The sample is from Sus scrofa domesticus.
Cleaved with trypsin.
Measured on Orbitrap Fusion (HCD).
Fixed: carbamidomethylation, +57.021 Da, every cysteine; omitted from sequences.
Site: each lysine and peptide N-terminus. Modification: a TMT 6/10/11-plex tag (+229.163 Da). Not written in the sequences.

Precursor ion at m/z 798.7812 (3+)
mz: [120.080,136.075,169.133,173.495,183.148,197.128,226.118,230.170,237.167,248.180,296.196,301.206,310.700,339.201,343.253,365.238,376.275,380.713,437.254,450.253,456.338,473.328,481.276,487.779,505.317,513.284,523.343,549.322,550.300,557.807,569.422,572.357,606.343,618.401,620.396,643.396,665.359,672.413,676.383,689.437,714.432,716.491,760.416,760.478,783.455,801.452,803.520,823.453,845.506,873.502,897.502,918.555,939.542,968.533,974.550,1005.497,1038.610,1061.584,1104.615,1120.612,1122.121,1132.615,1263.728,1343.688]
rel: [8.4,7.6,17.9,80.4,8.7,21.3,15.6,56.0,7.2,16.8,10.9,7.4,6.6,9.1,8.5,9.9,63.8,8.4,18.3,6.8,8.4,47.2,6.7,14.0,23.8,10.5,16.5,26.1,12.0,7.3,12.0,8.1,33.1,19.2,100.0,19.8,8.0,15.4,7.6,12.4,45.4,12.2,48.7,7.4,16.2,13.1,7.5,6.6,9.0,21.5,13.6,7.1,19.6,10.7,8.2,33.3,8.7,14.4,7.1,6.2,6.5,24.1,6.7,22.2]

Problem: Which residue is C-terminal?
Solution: Lysine, i.e. K.

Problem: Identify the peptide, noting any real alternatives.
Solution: LLLFSDGNSQGTTAAAIEK (prob. 0.99)

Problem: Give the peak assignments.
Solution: 376.275 y1, 230.170 whole tag, 505.317 y2, 618.401 y3, 672.413 y4-NH3, 689.437 y4, 716.491 b4, 569.422 b3, 343.253 b1, 120.080 imm. F, 456.338 b2, 803.520 b5, 760.478 y5, 918.555 b6
Likely interfering peptide: YGVGPGITSAPVVANYPFK, 3+, precursor 799.12. Ions: 450.253 b2, 523.343 y2, 549.322 b3, 606.343 b4, 620.396 y3, 760.416 b6, 783.455 y4, 873.502 b7, 897.502 y5, 968.533 y6, 974.550 b8, 1061.584 b9, 1132.615 b10, 1263.728 y9